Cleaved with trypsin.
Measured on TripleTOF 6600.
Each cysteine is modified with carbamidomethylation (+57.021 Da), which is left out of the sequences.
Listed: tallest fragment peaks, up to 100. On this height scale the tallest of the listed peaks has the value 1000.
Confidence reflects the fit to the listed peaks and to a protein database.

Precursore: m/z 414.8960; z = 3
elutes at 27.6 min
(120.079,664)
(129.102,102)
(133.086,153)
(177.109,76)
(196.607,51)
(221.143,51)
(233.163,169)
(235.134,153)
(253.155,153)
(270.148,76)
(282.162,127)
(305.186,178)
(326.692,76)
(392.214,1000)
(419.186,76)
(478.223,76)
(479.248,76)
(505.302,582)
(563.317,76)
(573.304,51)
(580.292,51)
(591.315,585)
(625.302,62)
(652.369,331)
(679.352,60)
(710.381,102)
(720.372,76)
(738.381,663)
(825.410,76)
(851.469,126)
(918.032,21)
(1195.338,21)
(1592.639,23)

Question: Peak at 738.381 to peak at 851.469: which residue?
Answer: Here the gap is 113.088, a match for leucine or isoleucine (L/I) with its residue mass of 113.084.

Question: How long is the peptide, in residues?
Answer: Peptide length = 11 residues.

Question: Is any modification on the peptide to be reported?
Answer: No, nothing to report.

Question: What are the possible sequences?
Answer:
1. SKDFLFISGTK	0.99

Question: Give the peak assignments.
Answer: {"305.186": "y3", "392.214": "y4", "196.607": "y4^2", "505.302": "y5", "253.155": "y5^2", "652.369": "y6", "326.692": "y6^2", "478.223": "b4", "591.315": "b5", "738.381": "b6", "851.469": "b7", "129.102": "y1-18", "573.304": "b5-18", "720.372": "b6-18", "563.317": "a5", "120.079": "imm. F"}